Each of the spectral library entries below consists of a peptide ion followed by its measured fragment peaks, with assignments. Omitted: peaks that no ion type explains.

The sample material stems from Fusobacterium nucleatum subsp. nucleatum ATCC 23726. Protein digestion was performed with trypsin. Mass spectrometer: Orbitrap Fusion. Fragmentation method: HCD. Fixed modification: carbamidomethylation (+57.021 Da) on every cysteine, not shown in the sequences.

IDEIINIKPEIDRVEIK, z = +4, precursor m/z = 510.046
> 199.181 <8> [internal-II-CO]
> 200.140 <17> [internal-IN-CO]
> 201.124 <12> [a(2)]
> 211.108 <2> [b(2)-H2O]
> 215.139 <17> [internal-EI-CO]
> 217.082 <24> [internal-DE-CO]
> 227.103 <2> [internal-PE]
> 227.176 <4> [internal-II]
> 228.135 <32> [internal-IN]
> 229.121 <14> [b(2)]
> 242.187 <10> [y(2)-H2O]
> 243.134 <6> [internal-EI]
> 245.077 <57> [internal-DE]
> 260.198 <15> [y(2)]
> 322.709 <2> [y(5)(2+)]
> 330.167 <4> [a(3)]
> 340.154 <2> [b(3)-H2O]
> 341.220 <16> [internal-IIN]
> 358.163 <23> [b(3)]
> 385.221 <2> [internal-IDR]
> 471.250 <4> [b(4)]
> 485.283 <3> [y(12)(3+)]
> 522.981 <7> [y(13)(3+)]
> 523.316 <8> [y(13)(3+) M+1]
> 540.811 <3> [y(9)-H2O(2+)]
> 549.815 <23> [y(9)(2+)]
> 560.676 <3> [y(14)(3+)]
> 561.009 <4> [y(14)(3+) M+1]
> 604.856 <2> [y(10)-H2O(2+)]
> 613.863 <26> [y(10)(2+)]
> 642.032 <2> [y(16)(3+)]
> 642.366 <2> [y(16)(3+) M+1]
> 644.414 <7> [y(5)]
> 670.403 <7> [y(11)(2+)]
> 718.914 <7> [y(12)-NH3(2+)]
> 727.427 <23> [y(12)(2+)]
> 759.440 <4> [y(6)]
> 766.437 <2> [b(13)-H2O(2+)]
> 766.937 <2> [b(13)-H2O(2+) M+1]
> 767.441 <2> [b(13)-H2O(2+) M+2]
> 774.959 <2> [y(13)-H2O(2+)]
> 775.454 <5> [y(13)-NH3(2+)]
> 783.968 <27> [y(13)(2+)]
> 872.522 <6> [y(7)]
> 1001.568 <6> [y(8)]
> 1080.606 <10> [y(9)-H2O]
> 1081.603 <10> [y(9)-NH3]
> 1098.620 <100> [y(9)]
> 1226.714 <11> [y(10)]
> 1339.804 <2> [y(11)]
Estimated probability: 0.99

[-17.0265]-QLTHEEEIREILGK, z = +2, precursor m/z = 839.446
> 147.114 <36> [y(1)]
> 186.125 <20> [y(2)-H2O]
> 197.130 <16> [a(2)]
> 204.137 <80> [y(2)]
> 211.120 <12> [internal-TH-CO]
> 239.118 <20> [internal-TH]
> 243.136 <30> [internal-EI]
> 267.111 <12> [internal-HE]
> 317.222 <48> [y(3)]
> 430.305 <12> [y(4)]
> 435.241 <74> [a(4)]
> 463.237 <68> [b(4)]
> 564.286 <27> [a(5)]
> 592.281 <46> [b(5)]
> 616.293 <10> [b(10)-NH3(2+)]
> 624.804 <100> [b(10)(2+)]
> 676.869 <54> [y(11)(2+)]
> 681.352 <68> [b(11)(2+)]
> 715.454 <27> [y(6)]
> 727.391 <15> [y(12)(2+)]
> 737.888 <40> [b(12)(2+)]
> 766.402 <19> [b(13)(2+)]
> 828.539 <43> [y(7)]
> 957.585 <35> [y(8)]
> 963.459 <12> [b(8)]
> 1086.633 <74> [y(9)]
> 1215.670 <85> [y(10)]
> 1248.599 <21> [b(10)]
> 1333.696 <21> [a(11)]
> 1361.683 <23> [b(11)]
Estimated probability: 0.99

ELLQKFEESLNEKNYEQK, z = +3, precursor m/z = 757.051
> 200.140 <13> [internal-LN-CO]
> 215.139 <100> [a(2)]
> 225.124 <22> [b(2)-H2O]
> 228.135 <7> [internal-LN]
> 242.150 <29> [internal-LQ]
> 243.135 <75> [b(2)]
> 250.120 <7> [internal-NY-CO]
> 257.161 <32> [y(2)-H2O]
> 258.147 <35> [y(2)-NH3]
> 275.173 <20> [y(2)]
> 277.119 <10> [internal-FE]
> 278.114 <15> [internal-NY]
> 338.207 <18> [b(3)-H2O]
> 356.222 <13> [b(3)]
> 386.206 <15> [y(3)-H2O]
> 404.219 <13> [y(3)]
> 405.218 <11> [y(6)(2+)]
> 407.160 <11> [internal-NYE]
> 534.259 <7> [internal-KFEE]
> 567.281 <17> [y(4)]
> 626.815 <7> [y(10)(2+)]
> 676.344 <11> [y(16)(3+)]
> 681.319 <39> [y(5)]
> 741.418 <11> [b(6)-H2O]
> 742.404 <8> [b(6)-NH3]
> 751.375 <15> [p-NH3(3+)]
> 759.431 <8> [b(6)]
> 792.402 <7> [y(6)-NH3]
> 809.414 <32> [y(6)]
> 820.889 <7> [y(13)-NH3(2+)]
> 829.392 <24> [y(13)(2+)]
> 870.455 <10> [b(7)-H2O]
> 884.444 <7> [y(14)-H2O(2+)]
> 884.925 <15> [y(14)-NH3(2+)]
> 888.472 <12> [b(7)]
> 893.440 <31> [y(14)(2+)]
> 920.444 <9> [y(7)-H2O]
> 938.468 <20> [y(7)]
> 948.955 <19> [y(15)-NH3(2+)]
> 999.508 <11> [b(8)-H2O]
> 1005.486 <8> [y(16)-NH3(2+)]
> 1014.019 <8> [y(16)(2+)]
> 1035.472 <15> [y(8)-NH3]
> 1052.505 <41> [y(8)]
> 1086.542 <8> [b(9)-H2O]
> 1087.516 <8> [b(9)-NH3]
> 1165.597 <9> [y(9)]
> 1252.629 <12> [y(10)]
> 1381.656 <9> [y(11)]
> 1510.691 <9> [y(12)]
> 1657.794 <10> [y(13)]
Estimated probability: 0.99